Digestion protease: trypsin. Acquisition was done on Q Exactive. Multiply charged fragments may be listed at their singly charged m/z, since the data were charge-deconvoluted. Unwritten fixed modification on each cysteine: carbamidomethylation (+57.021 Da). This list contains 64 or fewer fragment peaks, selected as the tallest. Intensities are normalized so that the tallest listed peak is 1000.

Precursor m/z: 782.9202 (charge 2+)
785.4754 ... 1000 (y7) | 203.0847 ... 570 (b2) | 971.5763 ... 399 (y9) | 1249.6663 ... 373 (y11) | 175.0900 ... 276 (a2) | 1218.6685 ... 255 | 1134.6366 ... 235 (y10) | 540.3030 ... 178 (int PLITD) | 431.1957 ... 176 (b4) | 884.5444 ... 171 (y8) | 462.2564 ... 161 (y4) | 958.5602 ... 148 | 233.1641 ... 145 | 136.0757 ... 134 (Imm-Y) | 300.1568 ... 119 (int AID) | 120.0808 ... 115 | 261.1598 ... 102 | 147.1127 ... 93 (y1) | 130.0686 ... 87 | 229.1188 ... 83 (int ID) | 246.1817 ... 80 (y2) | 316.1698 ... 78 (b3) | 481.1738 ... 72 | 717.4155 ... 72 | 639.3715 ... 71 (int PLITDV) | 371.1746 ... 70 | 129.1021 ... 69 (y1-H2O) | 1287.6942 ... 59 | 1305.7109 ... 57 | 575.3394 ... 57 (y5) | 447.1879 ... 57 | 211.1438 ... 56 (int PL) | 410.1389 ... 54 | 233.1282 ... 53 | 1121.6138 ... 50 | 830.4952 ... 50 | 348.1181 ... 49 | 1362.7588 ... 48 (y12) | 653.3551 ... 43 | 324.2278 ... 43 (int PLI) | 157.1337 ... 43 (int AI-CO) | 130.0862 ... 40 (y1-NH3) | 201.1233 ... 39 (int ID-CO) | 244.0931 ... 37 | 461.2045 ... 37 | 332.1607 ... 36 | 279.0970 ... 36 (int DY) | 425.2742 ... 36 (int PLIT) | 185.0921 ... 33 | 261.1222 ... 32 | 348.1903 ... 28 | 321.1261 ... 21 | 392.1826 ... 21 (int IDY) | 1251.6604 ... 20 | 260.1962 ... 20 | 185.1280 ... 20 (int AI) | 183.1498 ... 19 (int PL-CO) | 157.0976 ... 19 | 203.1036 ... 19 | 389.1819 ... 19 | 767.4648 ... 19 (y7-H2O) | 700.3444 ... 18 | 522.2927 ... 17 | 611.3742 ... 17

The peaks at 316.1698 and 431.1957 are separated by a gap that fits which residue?
The difference is 115.0259, which corresponds to aspartate (D), residue mass 115.0269.

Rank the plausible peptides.
1. MAIDYSVPLITDVK	very high